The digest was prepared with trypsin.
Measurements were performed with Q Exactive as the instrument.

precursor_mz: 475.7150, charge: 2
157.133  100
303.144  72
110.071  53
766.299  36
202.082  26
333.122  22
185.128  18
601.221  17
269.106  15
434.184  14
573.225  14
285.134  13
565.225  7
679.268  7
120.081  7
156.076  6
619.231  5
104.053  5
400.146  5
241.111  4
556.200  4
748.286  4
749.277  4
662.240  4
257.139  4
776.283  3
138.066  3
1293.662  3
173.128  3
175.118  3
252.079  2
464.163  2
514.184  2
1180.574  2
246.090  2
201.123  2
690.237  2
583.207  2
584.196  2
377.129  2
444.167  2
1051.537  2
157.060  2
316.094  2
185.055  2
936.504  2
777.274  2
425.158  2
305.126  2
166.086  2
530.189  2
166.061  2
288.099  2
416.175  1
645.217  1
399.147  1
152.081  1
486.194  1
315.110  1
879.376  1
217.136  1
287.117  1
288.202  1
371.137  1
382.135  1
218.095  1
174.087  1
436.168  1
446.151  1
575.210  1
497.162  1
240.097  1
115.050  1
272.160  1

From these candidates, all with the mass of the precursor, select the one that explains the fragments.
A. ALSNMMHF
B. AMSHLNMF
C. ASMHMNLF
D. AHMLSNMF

Result: A, ALSNMMHF. The number of matched b and y ions is 9 for A, 2 for B, 2 for C and 2 for D.

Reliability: 0.99
Marked peaks:
104.053	imm M
110.071	imm H
120.081	imm F
157.133	a2
166.086	y1
173.128	internal-LS-CO
174.087	internal-SN-CO
185.128	b2
201.123	internal-LS
202.082	internal-SN
218.095	internal-NM-CO
241.111	internal-MH-CO
246.090	internal-NM
269.106	internal-MH
272.160	b3
285.134	y2-H2O
303.144	y2
315.110	internal-SNM-H2O
333.122	internal-SNM
377.129	internal-NMM
400.146	internal-MMH
416.175	y3-H2O
434.184	y3
464.163	internal-SNMM
565.225	y4
662.240	y5-NH3
679.268	y5
748.286	y6-H2O
749.277	y6-NH3
766.299	y6
879.376	y7